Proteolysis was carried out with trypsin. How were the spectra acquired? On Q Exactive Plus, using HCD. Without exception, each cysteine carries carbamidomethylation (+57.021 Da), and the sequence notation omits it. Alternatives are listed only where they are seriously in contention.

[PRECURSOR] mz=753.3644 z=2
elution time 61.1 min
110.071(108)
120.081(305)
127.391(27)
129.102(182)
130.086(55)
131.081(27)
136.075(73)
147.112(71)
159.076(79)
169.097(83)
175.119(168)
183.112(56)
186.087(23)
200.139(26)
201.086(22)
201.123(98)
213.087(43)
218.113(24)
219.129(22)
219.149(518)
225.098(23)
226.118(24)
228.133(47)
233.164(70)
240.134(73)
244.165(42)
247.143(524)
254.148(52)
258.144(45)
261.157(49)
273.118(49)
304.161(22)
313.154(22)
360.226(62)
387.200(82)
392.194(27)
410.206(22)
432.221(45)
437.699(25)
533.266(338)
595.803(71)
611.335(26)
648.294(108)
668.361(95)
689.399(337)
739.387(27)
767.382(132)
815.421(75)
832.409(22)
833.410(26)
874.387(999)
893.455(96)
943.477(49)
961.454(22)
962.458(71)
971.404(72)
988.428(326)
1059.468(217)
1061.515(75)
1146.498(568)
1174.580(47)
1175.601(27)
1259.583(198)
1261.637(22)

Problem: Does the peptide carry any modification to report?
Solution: No, nothing to report.

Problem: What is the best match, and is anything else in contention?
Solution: VFISANPEDTGAER
Probability: 99%
Other contenders: none in contention

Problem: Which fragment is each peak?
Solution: 175.119 y1; 304.161 y2; 432.221 y4; 533.266 y5; 648.294 y6; 874.387 y8; 437.699 y8 2+; 988.428 y9; 1059.468 y10; 1146.498 y11; 1259.583 y12; 247.143 b2; 360.226 b3; 971.404 y9-NH3; 219.149 a2; 131.081 internal SA-CO; 159.076 internal SA; 183.112 internal IS-H2O; 186.087 internal AN; 201.086 internal AE; 201.123 internal IS; 233.164 internal FI-CO; 261.157 internal FI; 273.118 internal SAN; 120.081 imm(F)

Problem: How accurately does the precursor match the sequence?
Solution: The m/z should be 753.3652 in theory, so the error is -1.0 ppm.

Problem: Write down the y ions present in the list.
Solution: y1, y2, y4, y5, y6, y8, y9, y10, y11 and y12.

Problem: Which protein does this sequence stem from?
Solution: NACHT and WD repeat domain-containing protein 2 (Nwd2, Q6P5U7), residues 43 to 56.